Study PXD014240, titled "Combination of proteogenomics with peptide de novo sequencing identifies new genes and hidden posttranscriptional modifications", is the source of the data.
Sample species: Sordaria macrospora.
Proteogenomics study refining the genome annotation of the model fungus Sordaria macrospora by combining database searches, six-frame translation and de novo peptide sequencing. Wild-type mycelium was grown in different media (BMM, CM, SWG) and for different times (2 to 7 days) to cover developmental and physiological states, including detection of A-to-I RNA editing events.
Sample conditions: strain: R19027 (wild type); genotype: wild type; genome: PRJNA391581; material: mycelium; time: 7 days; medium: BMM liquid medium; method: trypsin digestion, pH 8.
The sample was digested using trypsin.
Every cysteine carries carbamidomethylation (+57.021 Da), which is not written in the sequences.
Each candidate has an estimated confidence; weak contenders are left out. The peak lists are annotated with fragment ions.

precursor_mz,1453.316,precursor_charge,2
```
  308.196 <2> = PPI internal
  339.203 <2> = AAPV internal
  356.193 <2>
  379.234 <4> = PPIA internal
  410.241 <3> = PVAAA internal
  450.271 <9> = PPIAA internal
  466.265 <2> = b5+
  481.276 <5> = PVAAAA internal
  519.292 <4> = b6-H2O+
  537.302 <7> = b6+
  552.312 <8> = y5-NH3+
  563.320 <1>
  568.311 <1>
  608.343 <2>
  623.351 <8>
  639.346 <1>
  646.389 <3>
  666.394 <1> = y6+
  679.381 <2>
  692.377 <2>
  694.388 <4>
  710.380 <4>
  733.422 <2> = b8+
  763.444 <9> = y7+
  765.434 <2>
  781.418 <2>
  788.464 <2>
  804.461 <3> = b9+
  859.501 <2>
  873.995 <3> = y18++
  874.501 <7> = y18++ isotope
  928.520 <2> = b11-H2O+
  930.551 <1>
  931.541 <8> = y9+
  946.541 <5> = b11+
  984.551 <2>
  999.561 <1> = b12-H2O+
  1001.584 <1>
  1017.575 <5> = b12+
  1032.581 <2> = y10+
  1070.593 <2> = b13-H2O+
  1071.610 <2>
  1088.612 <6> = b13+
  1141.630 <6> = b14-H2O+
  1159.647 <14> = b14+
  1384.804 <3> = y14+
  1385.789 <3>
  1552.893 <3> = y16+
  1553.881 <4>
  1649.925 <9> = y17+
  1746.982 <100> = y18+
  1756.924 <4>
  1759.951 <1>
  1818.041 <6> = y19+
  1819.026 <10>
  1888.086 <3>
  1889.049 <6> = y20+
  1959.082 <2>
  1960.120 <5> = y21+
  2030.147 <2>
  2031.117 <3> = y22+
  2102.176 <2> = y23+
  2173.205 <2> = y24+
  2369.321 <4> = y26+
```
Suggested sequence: SPPIAAPVAAAAAAPPPAPAALTPAPPPPVTR
Match probability: 99%
Could also be: none
Chemical formula: C135H217N35O36
Explained intensity: 78%
Backbone bonds with an ion: 16 of 31
Protein's organism: Sordaria macrospora
Precursor neutral mass: 2904.617 Da